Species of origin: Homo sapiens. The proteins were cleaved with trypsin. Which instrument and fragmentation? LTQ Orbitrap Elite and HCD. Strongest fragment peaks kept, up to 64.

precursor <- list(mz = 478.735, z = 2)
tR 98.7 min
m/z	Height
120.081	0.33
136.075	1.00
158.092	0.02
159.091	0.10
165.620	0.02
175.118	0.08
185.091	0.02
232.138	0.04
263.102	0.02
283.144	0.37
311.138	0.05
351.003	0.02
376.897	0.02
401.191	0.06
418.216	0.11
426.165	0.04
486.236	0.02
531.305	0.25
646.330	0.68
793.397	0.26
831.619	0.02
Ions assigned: 175.118 (y1+), 531.305 (y4+), 646.330 (y5+), 311.138 (b2+), 426.165 (b3+), 158.092 (y1-NH3+), 283.144 (a2+), 120.081 (F immonium), 136.075 (Y immonium)
Candidate: FYDKPMR
Probability correct: 80%
Close rivals: none close
Neutral mass: 955.455 Da